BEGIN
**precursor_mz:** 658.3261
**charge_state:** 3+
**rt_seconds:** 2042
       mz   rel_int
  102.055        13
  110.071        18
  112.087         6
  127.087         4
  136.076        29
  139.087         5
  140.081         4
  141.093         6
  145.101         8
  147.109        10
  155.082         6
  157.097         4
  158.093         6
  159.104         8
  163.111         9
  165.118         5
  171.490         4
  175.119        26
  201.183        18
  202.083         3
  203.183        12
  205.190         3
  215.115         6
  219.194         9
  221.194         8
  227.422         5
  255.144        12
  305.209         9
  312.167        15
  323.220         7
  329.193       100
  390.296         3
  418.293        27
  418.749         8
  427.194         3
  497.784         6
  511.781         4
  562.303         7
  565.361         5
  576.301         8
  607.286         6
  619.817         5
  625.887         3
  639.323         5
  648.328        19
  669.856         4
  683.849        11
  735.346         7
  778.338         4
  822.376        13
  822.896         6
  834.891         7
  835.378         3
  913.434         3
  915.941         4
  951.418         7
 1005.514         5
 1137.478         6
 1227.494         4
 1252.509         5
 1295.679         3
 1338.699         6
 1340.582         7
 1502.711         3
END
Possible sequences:
1) (itraq8)-IFRDGEESGAYDGPR [99%]
Mods: an iTRAQ 8-plex tag on the N-terminus
Molecular formula: C78[13C]7H129N24[15N]O29
Theoretical neutral mass: 1971.9593 Da
Mass error: -1.4 ppm
Explained intensity: 63%
Measured neutral mass: 1971.956 Da
Residues the ladder does not order: G5-E6, Y11-D12, G13-P14
Ion assignments: 102.055: E immonium; 112.087: R-NH3 immonium; 127.087: GP-CO internal; 136.076: Y immonium; 155.082: GP internal; 158.093: y1-NH3; 175.119: y1; 255.144: y2-NH3; 312.167: y3-NH3; 329.193: y3; 390.296: a1; 418.293: b1; 418.749: b4^2+; 427.194: y4-NH3; 511.781: b6^2+; 565.361: b2; 576.301: b7^2+; 607.286: y5; 619.817: b8^2+; 639.323: b9-H2O^2+; 648.328: b9^2+; 683.849: b10^2+; 735.346: y7; 778.338: y14^2+; 822.376: y8; 822.896: b12^2+; 951.418: y9; 1005.514: b6-NH3; 1137.478: y11; 1252.509: y12

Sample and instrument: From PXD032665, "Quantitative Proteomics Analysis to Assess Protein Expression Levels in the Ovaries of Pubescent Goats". The biological material was derived from Capra hircus. Ovarian proteins extracted, trypsin digested, iTRAQ labelled and pooled; Easy-nLC 1200 C18 nano-LC (60 min gradient) coupled to Orbitrap Exploris 480, nano-ESI positive, data-dependent acquisition with HCD. The sample: strain: Anhui white goat; material: ovary; itraq mix: prepubertal and pubertal ovaries. Proteolysis was carried out with trypsin.